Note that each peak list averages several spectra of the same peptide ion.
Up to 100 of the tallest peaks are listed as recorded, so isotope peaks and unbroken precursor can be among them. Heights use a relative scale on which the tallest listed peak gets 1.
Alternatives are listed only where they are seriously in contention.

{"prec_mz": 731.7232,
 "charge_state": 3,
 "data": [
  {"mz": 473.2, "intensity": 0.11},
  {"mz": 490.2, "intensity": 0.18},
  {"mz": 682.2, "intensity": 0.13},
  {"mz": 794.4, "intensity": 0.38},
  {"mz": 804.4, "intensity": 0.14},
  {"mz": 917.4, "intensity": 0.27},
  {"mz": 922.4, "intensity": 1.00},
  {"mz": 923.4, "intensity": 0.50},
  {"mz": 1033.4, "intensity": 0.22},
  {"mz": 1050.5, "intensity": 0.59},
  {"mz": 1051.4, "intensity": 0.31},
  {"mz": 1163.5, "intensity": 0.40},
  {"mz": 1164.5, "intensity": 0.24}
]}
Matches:
1. FNEVVTNLLLQGALETFER, 0.90
PTMs: none; Molecular formula: C99H157N25O31; Monoisotopic mass: 2192.1477 Da; Backbone bonds with an ion: 7 of 18; Stretches of unproven order: F1-V4, V5-N7, G12-A13, L14-R19
Annotation: b4-NH3+ = 473.2 | b4+ = 490.2 | y6+ = 794.4 | b7+ = 804.4 | b8+ = 917.4 | y8+ = 922.4 | y8+ 13C = 923.4 | y9-NH3+ = 1033.4 | y9+ = 1050.5 | y9+ 13C = 1051.4 | y10+ = 1163.5 | y10+ 13C = 1164.5

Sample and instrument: Species: Zea mays. Which fragmentation method? HCD. Expect fragment mass errors of up to 0.5 m/z.